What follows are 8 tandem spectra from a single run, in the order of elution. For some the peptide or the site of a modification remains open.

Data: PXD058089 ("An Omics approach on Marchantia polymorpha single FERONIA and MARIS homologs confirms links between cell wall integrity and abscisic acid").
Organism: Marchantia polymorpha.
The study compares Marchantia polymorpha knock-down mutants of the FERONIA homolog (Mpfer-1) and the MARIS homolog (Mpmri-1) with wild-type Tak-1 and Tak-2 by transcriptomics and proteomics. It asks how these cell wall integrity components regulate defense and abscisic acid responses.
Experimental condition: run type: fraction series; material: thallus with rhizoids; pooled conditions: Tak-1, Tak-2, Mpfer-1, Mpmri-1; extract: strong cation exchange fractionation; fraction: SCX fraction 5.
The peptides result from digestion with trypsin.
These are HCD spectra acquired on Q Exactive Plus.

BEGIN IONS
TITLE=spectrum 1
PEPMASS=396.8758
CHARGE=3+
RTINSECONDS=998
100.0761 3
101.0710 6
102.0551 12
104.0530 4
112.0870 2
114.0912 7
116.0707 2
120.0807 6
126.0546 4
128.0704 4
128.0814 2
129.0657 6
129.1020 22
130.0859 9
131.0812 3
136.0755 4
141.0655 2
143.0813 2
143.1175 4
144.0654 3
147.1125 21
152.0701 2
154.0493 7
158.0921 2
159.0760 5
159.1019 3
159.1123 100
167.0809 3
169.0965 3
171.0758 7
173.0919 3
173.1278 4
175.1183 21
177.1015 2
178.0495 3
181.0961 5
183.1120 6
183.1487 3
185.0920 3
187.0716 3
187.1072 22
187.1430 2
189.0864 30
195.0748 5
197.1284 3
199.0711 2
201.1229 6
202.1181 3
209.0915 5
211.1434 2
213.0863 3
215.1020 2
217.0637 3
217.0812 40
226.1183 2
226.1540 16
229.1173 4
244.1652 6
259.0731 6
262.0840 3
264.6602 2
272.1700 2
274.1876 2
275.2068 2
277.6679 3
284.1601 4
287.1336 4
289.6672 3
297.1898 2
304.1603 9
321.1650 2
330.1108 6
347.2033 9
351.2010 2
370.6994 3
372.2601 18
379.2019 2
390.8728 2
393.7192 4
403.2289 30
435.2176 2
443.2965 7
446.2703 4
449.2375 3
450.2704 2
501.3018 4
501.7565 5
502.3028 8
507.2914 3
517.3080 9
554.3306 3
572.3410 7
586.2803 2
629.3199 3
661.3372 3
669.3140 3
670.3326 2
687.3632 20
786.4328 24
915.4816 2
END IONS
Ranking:
#1 SVSEVDEAPKK, 99%
Calculated mass: 1187.6034 Da
Fragment matches:
102.0551	immonium E
129.1020	y_1-H2O
130.0859	y_1-NH3
147.1125	y_1
159.1123	a_2
169.0965	b_2-H2O
187.1072	b_2
275.2068	y_2
277.6679	y_5-H2O(2+)
297.1898	internal-APK
372.2601	y_3
390.8728	prec-H2O(3+)
393.7192	y_7(2+)
443.2965	y_4
449.2375	y_8-H2O(2+)
501.7565	y_9(2+)
554.3306	y_5-H2O
572.3410	y_5
670.3326	y_6-NH3
687.3632	y_6
786.4328	y_7
915.4816	y_8

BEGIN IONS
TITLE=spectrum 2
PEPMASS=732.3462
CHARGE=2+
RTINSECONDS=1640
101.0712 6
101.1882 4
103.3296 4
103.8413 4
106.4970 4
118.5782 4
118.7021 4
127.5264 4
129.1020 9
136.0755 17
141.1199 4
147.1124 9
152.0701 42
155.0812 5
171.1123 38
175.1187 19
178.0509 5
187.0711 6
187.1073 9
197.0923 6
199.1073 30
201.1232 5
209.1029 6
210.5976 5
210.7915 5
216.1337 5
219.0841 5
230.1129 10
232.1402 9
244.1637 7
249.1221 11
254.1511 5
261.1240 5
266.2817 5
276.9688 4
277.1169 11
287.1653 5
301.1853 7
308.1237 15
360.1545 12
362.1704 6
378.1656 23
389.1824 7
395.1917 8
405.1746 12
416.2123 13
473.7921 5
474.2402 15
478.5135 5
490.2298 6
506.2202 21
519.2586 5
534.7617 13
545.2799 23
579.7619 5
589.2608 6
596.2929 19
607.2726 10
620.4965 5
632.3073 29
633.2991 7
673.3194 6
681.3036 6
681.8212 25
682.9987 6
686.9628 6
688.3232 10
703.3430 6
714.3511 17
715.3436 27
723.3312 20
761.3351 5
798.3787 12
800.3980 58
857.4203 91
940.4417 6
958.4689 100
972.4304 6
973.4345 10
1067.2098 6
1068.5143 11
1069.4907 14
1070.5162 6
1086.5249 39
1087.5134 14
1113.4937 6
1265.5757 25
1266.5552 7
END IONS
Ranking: unassigned

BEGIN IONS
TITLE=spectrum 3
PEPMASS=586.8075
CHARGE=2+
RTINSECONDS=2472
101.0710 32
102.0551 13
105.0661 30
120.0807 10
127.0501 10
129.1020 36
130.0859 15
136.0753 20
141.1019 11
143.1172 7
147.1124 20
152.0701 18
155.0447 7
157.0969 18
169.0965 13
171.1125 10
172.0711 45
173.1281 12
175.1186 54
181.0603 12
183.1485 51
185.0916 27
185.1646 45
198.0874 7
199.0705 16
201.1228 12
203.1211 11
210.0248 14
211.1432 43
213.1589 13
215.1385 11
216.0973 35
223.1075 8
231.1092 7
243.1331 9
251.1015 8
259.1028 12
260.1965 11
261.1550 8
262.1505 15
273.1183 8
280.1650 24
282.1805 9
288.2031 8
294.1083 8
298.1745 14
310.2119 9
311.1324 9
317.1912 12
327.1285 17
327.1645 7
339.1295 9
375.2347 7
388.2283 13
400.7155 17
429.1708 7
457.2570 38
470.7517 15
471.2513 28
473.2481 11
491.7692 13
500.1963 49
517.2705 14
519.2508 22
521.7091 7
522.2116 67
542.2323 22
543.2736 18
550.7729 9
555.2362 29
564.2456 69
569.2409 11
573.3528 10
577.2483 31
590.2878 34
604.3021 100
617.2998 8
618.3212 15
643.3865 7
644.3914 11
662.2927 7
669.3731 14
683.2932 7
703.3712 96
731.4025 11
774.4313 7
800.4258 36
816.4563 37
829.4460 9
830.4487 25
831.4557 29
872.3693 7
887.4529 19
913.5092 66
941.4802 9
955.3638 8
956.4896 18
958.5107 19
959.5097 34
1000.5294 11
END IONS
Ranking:
#1 GNSPLVSEVNR picked at isotope +1, 99%
Calculated mass: 1170.5993 Da
Fragment matches:
102.0551	immonium E
155.0447	b_2-NH3
172.0711	b_2
175.1186	y_1
231.1092	a_3
259.1028	b_3
280.1650	internal-SPL-H2O
298.1745	internal-SPL
310.2119	internal-PLV
339.1295	b_4-NH3
388.2283	y_3
457.2570	y_8(2+)
491.7692	y_9-H2O(2+)
517.2705	y_4
604.3021	y_5
703.3712	y_6
816.4563	y_7
913.5092	y_8
1000.5294	y_9

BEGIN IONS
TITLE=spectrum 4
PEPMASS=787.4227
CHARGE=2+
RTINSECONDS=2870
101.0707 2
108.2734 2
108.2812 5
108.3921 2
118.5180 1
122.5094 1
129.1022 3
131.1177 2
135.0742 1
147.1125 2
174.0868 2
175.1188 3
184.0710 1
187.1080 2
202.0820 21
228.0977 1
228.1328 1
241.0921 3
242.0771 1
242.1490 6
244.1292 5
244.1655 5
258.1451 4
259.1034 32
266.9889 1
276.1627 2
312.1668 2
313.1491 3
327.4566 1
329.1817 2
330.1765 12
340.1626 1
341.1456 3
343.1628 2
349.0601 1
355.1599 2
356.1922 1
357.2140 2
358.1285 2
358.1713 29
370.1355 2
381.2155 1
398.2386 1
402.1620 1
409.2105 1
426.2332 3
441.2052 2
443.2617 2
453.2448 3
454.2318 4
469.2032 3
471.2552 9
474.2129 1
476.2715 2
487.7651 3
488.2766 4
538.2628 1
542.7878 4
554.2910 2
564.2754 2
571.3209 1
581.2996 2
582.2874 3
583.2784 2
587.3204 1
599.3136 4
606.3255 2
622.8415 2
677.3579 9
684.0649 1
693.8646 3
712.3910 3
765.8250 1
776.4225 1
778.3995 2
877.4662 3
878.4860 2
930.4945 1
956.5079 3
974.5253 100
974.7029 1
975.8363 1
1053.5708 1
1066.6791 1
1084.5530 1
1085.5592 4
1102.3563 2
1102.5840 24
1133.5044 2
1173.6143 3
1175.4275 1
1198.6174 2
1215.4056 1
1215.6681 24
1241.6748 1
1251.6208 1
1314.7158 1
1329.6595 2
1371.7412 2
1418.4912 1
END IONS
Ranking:
#1 NSGVLQPTVATQTTR picked at isotope +1, 99%
Calculated mass: 1571.8267 Da; Protein: Protein KTI12 homolog (MARPO_0008s0061, A0A2R6XMD6); Taxon: Marchantia polymorpha
Fragment matches:
101.0707	immonium Q
174.0868	a_2
175.1188	y_1
184.0710	b_2-H2O
202.0820	b_2
241.0921	b_3-H2O
242.0771	b_3-NH3
242.1490	internal-LQ
244.1292	internal-SGV
259.1034	b_3
276.1627	y_2
330.1765	a_4
340.1626	b_4-H2O
341.1456	b_4-NH3
357.2140	internal-SGVL
358.1713	b_4
398.2386	internal-GVLQ
426.2332	internal-QPTV
443.2617	a_5
453.2448	b_5-H2O
454.2318	b_5-NH3
471.2552	b_5
487.7651	y_9(2+)
542.7878	y_10-H2O(2+)
571.3209	a_6
581.2996	b_6-H2O
582.2874	b_6-NH3
599.3136	b_6
606.3255	y_5
677.3579	y_6
776.4225	y_7
778.3995	prec-NH3(2+)
877.4662	y_8
956.5079	y_9-H2O
974.5253	y_9
1085.5592	y_10-NH3
1102.5840	y_10
1215.6681	y_11

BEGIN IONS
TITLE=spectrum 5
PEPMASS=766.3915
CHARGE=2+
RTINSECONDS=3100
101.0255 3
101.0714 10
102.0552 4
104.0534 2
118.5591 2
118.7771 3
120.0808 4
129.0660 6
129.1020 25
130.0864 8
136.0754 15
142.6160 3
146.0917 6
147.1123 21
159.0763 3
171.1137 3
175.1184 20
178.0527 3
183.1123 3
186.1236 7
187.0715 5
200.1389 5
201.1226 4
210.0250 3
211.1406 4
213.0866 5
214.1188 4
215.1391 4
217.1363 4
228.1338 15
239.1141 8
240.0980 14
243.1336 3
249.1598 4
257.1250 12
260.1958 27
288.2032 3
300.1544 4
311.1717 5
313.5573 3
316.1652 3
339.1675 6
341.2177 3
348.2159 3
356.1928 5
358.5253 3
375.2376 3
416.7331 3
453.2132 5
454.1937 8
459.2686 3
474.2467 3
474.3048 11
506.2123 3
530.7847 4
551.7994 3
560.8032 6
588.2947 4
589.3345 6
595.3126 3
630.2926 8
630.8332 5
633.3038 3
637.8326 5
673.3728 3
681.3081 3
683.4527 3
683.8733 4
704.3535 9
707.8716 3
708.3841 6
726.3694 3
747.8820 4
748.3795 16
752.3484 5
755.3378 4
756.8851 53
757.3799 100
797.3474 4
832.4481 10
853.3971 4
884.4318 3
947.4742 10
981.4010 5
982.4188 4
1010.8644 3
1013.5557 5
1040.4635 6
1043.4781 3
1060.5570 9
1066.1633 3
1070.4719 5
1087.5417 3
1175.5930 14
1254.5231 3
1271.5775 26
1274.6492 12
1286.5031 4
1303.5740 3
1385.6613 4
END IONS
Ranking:
#1 QQVDLDKDDVSLR picked at isotope +1, 99%
Calculated mass: 1529.7686 Da
Fragment matches:
101.0714	a_1
175.1184	y_1
183.1123	internal-SL-H2O
200.1389	internal-QV-CO
201.1226	internal-SL
228.1338	internal-QV
239.1141	b_2-H2O
240.0980	b_2-NH3
257.1250	b_2
288.2032	y_2
339.1675	b_3-NH3
356.1928	b_3
375.2376	y_3
416.7331	y_7(2+)
453.2132	b_4-H2O
454.1937	b_4-NH3
474.2467	y_8(2+)
474.3048	y_4
530.7847	y_9(2+)
588.2947	y_10(2+)
589.3345	y_5
637.8326	y_11(2+)
681.3081	b_6-H2O
704.3535	y_6
756.8851	prec-H2O(2+)
757.3799	prec-NH3(2+)
832.4481	y_7
947.4742	y_8
1040.4635	b_9-NH3
1060.5570	y_9
1175.5930	y_10
1274.6492	y_11

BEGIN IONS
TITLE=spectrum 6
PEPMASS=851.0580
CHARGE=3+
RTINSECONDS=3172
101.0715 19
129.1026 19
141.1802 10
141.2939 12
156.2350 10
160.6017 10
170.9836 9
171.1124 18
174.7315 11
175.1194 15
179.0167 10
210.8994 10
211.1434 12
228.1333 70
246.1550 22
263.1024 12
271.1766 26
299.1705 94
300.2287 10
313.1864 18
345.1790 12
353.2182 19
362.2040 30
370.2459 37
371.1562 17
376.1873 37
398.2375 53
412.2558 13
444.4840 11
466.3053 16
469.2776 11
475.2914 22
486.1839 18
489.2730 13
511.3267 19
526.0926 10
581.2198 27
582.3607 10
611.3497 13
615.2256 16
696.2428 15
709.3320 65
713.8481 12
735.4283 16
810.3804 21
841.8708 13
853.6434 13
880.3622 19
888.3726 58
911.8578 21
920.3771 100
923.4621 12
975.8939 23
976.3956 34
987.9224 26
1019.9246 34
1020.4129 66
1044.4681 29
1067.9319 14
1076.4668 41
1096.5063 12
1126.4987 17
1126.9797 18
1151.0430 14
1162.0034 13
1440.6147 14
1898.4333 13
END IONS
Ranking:
#1 AGVAVIAQPGGSM(ox)RDQDAIDC(cam)C(cam)NK picked at isotope +2, 65%
#2 AGVAVIAQP(ox)GGSMRDQDAIDC(cam)C(cam)NK picked at isotope +2, 25%
The doubt is over which residue is modified.
Fragment matches (top candidate):
101.0715	a_2
129.1026	y_1-H2O
228.1333	b_3
271.1766	a_4
299.1705	b_4
313.1864	internal-IAQ
370.2459	a_5
398.2375	b_5
412.2558	internal-VIAQ
511.3267	b_6
581.2198	y_4
582.3607	b_7
696.2428	y_5
713.8481	b_15(2+)
880.3622	y_7
888.3726	y_16-CH4SO(2+)
911.8578	y_16-NH3(2+)
920.3771	y_16(2+)
975.8939	y_17-NH3(2+)
976.3956	y_17-NH3(2+)+i
987.9224	y_18-CH4SO(2+)
1019.9246	y_18(2+)
1044.4681	y_19-CH4SO(2+)
1067.9319	y_19-NH3(2+)
1076.4668	y_19(2+)

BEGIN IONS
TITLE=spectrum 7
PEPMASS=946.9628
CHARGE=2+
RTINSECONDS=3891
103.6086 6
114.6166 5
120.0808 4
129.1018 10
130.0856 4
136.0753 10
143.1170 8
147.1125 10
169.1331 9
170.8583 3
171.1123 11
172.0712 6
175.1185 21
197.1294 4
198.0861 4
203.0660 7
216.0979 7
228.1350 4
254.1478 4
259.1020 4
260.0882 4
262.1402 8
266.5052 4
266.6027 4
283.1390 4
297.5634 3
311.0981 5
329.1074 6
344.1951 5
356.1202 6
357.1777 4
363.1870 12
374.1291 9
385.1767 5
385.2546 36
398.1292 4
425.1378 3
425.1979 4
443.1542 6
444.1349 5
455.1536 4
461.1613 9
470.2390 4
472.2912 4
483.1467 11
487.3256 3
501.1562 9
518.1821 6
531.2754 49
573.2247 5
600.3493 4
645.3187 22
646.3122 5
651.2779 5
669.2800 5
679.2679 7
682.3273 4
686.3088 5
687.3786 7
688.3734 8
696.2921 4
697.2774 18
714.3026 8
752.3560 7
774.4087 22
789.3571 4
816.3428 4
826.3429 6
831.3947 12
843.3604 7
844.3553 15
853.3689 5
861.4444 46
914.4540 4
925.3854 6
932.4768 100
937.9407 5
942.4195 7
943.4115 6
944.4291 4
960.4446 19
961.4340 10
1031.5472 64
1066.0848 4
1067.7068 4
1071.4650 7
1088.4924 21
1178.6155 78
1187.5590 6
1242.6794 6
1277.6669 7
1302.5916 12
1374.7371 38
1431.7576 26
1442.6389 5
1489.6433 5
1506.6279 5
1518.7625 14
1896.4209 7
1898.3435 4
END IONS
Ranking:
#1 SDGNSGPVFVASSSSQPLR picked at isotope +1, 99%
Calculated mass: 1890.9072 Da
Fragment matches:
120.0808	immonium F
143.1170	internal-VA-CO
169.1331	internal-PV-CO
171.1123	internal-VA
172.0712	internal-GN
175.1185	y_1
197.1294	internal-PV
198.0861	internal-SQ-H2O
203.0660	b_2
216.0979	internal-SQ
254.1478	internal-GPV
259.1020	internal-GNS
260.0882	b_3
344.1951	internal-PVF
356.1202	b_4-H2O
374.1291	b_4
385.2546	y_3
443.1542	b_5-H2O
444.1349	b_5-NH3
461.1613	b_5
501.1562	b_6-NH3
518.1821	b_6
600.3493	y_5
686.3088	a_8
687.3786	y_6
696.2921	b_8-H2O
697.2774	b_8-NH3
714.3026	b_8
774.4087	y_7
843.3604	b_9-H2O
844.3553	b_9-NH3
861.4444	y_8
932.4768	y_9
937.9407	prec-NH3(2+)
942.4195	b_10-H2O
943.4115	b_10-NH3
960.4446	b_10
1031.5472	y_10
1178.6155	y_11
1374.7371	y_13
1431.7576	y_14
1489.6433	b_16-H2O

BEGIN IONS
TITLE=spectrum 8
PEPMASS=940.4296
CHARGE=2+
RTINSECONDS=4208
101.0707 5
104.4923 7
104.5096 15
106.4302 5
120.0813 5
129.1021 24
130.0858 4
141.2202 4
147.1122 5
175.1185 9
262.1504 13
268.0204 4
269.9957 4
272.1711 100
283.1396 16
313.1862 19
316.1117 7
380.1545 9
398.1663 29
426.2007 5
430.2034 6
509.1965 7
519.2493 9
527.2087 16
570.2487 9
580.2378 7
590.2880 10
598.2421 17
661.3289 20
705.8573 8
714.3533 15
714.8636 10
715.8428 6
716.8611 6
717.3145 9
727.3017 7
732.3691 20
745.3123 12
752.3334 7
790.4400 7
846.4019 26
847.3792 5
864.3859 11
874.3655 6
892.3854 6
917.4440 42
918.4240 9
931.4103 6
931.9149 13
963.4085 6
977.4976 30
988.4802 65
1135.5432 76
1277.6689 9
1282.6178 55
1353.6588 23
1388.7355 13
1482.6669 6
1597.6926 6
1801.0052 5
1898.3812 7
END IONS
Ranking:
#1 GN(-nh3)KDEAFFAANAAAQESR, 45%
Fragment matches:
101.0707	immonium Q
120.0813	immonium F
175.1185	y_1
262.1504	y_2
283.1396	b_3
316.1117	internal-DEA
380.1545	b_4-H2O
398.1663	b_4
509.1965	b_5-H2O
519.2493	y_4
527.2087	b_5
570.2487	a_6
580.2378	b_6-H2O
590.2880	y_5
598.2421	b_6
661.3289	y_6
714.3533	y_7-H2O
717.3145	a_7
727.3017	b_7-H2O
732.3691	y_7
745.3123	b_7
846.4019	y_8
864.3859	a_8
874.3655	b_8-H2O
892.3854	b_8
917.4440	y_9
931.4103	prec-H2O(2+)
931.9149	prec-NH3(2+)
963.4085	b_9
988.4802	y_10
1135.5432	y_11
1282.6178	y_12
1353.6588	y_13
1597.6926	y_15